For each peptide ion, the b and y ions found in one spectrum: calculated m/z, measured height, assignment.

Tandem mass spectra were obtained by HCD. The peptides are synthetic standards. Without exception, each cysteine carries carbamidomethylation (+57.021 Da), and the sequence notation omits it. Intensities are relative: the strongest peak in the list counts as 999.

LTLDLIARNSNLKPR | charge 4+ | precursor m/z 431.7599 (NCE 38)
(175.119, 127)(y1) (215.139, 171)(b2) (272.172, 255)(y2)
(314.200, 12)(y5²⁺) (352.540, 2)(y9³⁺) (390.235, 11)(y10³⁺)
(400.267, 89)(y3) (414.738, 7)(y7²⁺) (427.930, 16)(y11³⁺)
(443.250, 11)(b4) (466.272, 7)(y12³⁺) (492.789, 45)(y8²⁺)
(505.803, 5)(b9²⁺) (513.351, 59)(y4) (528.307, 387)(y9²⁺)
(584.849, 527)(y10²⁺) (627.394, 42)(y5) (641.391, 650)(y11²⁺)
(698.905, 999)(y12²⁺) (714.426, 46)(y6) (755.447, 64)(y13²⁺)
(828.469, 87)(y7) (984.570, 3)(y8) (1010.599, 37)(b9)

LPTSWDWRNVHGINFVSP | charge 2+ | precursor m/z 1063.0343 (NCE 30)
(116.071, 51)(y1) (203.103, 128)(y2) (211.144, 86)(b2)
(312.192, 63)(b3) (399.224, 59)(b4) (696.844, 180)(b11²⁺)
(700.330, 199)(b6) (725.355, 480)(b12²⁺) (781.897, 322)(b13²⁺)
(838.918, 795)(b14²⁺) (870.447, 85)(y8) (912.452, 999)(b15²⁺)
(961.987, 591)(b16²⁺) (1005.503, 480)(b17²⁺) (1006.492, 417)(y17²⁺)
(1042.510, 67)(b8) (1156.553, 90)(b9) (1255.622, 215)(b10)
(1392.681, 257)(b11) (1425.739, 108)(y12) (1449.702, 61)(b12)
(1540.766, 45)(y13) (1562.786, 92)(b13)

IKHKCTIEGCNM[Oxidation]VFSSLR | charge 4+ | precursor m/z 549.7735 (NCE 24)
(175.119, 24)(y1) (242.186, 34)(b2) (288.203, 13)(y2)
(305.171, 84)(y5²⁺) (375.235, 82)(y3) (441.255, 52)(b7²⁺)
(447.885, 146)(b11³⁺) (462.267, 421)(y4) (485.245, 22)(y8²⁺)
(496.897, 690)(b12³⁺) (505.776, 16)(b8²⁺) (529.919, 41)(b13³⁺)
(578.942, 11)(b14³⁺) (609.336, 999)(y5) (614.302, 76)(b10²⁺)
(652.303, 12)(y16³⁺) (671.324, 664)(b11²⁺) (695.001, 21)(y17³⁺)
(708.404, 204)(y6) (744.841, 569)(b12²⁺) (794.376, 208)(b13²⁺)

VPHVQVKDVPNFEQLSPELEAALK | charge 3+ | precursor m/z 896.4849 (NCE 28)
(147.113, 89)(y1) (197.128, 141)(b2) (260.197, 106)(y2)
(331.234, 102)(y3) (334.187, 252)(b3) (402.271, 176)(y4)
(433.256, 95)(b4) (435.750, 131)(y8²⁺) (479.266, 55)(y9²⁺)
(531.314, 138)(y5) (561.314, 147)(b5) (644.398, 63)(y6)
(660.383, 157)(b6) (680.872, 108)(b12²⁺) (745.394, 129)(b13²⁺)
(809.423, 294)(b14²⁺) (843.441, 213)(y15²⁺) (865.965, 135)(b15²⁺)
(870.493, 999)(y8) (903.505, 190)(b8) (909.481, 190)(b16²⁺)
(957.525, 973)(y9) (1002.573, 343)(b9) (1014.536, 60)(y18²⁺)
(1070.609, 506)(y10) (1198.668, 279)(y11) (1214.629, 83)(b22²⁺)
(1246.163, 62)(y22²⁺) (1327.710, 153)(y12)

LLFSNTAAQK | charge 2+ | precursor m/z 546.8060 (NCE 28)
(147.113, 34)(y1) (227.175, 537)(b2) (275.171, 36)(y2)
(316.672, 3)(y6²⁺) (346.208, 66)(y3) (360.188, 3)(y7²⁺)
(374.244, 37)(b3) (417.246, 46)(y4) (433.722, 184)(y8²⁺)
(461.276, 8)(b4) (490.264, 36)(y9²⁺) (518.293, 54)(y5)
(632.336, 125)(y6) (676.366, 2)(b6) (719.368, 370)(y7)
(747.404, 2)(b7) (818.441, 2)(b8) (866.437, 999)(y8)
(946.499, 2)(b9) (979.521, 78)(y9)

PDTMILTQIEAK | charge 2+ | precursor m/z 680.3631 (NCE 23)
(147.113, 55)(y1) (213.087, 249)(b2) (218.150, 145)(y2)
(314.135, 266)(b3) (347.193, 93)(y3) (445.175, 283)(b4)
(460.277, 92)(y4) (523.799, 8)(y9²⁺) (558.259, 353)(b5)
(574.323, 13)(y10²⁺) (588.335, 119)(y5) (671.343, 999)(b6)
(689.383, 429)(y6) (772.391, 43)(b7) (802.467, 753)(y7)
(900.450, 58)(b8) (915.551, 470)(y8) (1013.534, 56)(b9)
(1046.591, 158)(y9) (1142.576, 74)(b10) (1147.639, 262)(y10)
(1213.613, 26)(b11) (1262.666, 120)(y11)

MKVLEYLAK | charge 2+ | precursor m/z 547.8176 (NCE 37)
(147.113, 540)(y1) (218.150, 647)(y2) (260.143, 553)(b2)
(331.234, 488)(y3) (359.211, 520)(b3) (472.295, 46)(b4)
(482.297, 167)(y8²⁺) (494.297, 599)(y4) (601.338, 50)(b5)
(623.340, 394)(y5) (736.424, 841)(y6) (764.401, 70)(b6)
(835.492, 999)(y7) (877.485, 21)(b7) (948.522, 14)(b8)
(963.587, 169)(y8)